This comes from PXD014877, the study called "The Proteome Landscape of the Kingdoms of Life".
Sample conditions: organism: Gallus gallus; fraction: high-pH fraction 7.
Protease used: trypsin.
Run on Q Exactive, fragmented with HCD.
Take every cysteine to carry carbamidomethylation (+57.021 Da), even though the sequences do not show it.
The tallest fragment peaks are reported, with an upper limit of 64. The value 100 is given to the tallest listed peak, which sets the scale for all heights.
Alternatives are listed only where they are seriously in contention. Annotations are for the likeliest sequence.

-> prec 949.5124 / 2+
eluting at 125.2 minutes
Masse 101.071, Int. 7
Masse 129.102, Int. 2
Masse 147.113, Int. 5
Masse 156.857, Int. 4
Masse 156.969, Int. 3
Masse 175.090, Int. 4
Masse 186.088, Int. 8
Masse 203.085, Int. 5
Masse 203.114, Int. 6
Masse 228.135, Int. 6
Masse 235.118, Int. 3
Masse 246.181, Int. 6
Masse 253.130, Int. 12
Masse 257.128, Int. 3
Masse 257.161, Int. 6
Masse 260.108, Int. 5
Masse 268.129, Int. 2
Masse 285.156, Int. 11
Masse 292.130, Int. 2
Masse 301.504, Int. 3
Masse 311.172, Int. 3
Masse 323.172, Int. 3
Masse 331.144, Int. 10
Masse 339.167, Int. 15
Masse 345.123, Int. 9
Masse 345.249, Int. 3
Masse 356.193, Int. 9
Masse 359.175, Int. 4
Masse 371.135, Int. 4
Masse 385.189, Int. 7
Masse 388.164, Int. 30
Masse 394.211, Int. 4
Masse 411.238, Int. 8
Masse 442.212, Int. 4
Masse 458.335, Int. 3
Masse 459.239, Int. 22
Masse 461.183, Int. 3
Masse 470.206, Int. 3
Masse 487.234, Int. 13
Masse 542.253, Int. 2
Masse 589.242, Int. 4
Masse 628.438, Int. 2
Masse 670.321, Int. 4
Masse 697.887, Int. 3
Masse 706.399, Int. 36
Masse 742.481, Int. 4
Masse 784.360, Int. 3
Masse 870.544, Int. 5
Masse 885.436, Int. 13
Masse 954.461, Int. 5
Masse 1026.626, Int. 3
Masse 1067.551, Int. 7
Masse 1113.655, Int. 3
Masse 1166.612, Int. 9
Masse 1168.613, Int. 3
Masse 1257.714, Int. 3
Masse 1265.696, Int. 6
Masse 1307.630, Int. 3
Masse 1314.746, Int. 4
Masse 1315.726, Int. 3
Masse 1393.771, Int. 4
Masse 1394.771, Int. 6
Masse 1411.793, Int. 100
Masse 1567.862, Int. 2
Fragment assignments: [(147.11, "y1 +K"), (246.18, "y2 +V"), (345.25, "y3 +V"), (458.34, "y4 +L"), (628.44, "y6 +GL"), (742.48, "y7 +N"), (870.54, "y8 +Q"), (1026.63, "y10 +GV"), (1113.66, "y11 +S"), (1257.71, "y13 +GS"), (1314.75, "y14 +G"), (1411.79, "y15 +P"), (706.40, "y15^2"), (1567.86, "y17 +GV"), (203.09, "b2 +AM"), (331.14, "b3 +Q"), (388.16, "b4 +G"), (487.23, "b5 +V"), (129.10, "y1-18"), (1393.77, "y15-18"), (1394.77, "y15-17"), (697.89, "y15-17^2"), (371.14, "b4-17"), (470.21, "b5-17"), (175.09, "a2"), (459.24, "a5"), (186.09, "internal QG"), (228.14, "internal VQ"), (260.11, "internal MQ"), (285.16, "internal QGV"), (311.17, "internal GVPG"), (101.07, "imm Q")]
Possible sequences:
- AMQGVPGGSSGVQNGLLVVK [0.99]
Mods: none
Formula: C81H140N24O26S
Monoisotopic mass: 1897.0091 Da
Mass error: +0.6 ppm
Share of listed intensity explained: 65%
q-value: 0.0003
Neutral mass: 1897.010 Da
Order not shown by the fragments: A1-M2, G8-S9, G11-V12, G15-L16